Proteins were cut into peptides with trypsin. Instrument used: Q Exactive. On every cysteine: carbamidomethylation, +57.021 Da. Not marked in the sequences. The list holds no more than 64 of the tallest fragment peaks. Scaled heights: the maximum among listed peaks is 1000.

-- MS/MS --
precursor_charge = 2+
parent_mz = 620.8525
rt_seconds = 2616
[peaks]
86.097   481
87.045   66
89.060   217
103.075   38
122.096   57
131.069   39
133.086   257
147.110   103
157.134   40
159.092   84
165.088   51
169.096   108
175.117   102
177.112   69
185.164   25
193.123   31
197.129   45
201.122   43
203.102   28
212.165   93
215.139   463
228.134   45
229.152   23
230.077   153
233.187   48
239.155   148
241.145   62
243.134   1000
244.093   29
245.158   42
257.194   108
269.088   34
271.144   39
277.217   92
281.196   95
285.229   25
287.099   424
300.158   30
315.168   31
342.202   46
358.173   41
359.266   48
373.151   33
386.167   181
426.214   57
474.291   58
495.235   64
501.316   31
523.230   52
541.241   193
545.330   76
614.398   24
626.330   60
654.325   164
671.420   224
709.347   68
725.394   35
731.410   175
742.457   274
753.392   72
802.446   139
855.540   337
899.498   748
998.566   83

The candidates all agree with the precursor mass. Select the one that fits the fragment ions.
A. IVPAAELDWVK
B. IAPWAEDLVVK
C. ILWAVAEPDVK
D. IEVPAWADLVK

D
A count of matched b and y ions gives 1 for A, 1 for B, 1 for C and 9 for D.

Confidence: 99%
Fragment ions:
- 243.134: b2
- 899.498: y8
- 86.097: imm. L/I
- 215.139: a2
- 541.241: int(PAWAD)
- 731.410: y6
- 654.325: int(PAWADL)
- 802.446: y7
- 169.096: int(PA)
- 159.092: imm. W
- 998.566: y9
- 545.330: y5
- 474.291: y4
- 426.214: int(PAWA)
- 359.266: y3
- 342.202: b3
- 197.129: int(VP)
- 373.151: int(WAD)
- 300.158: int(ADL)
- 229.152: y2-NH3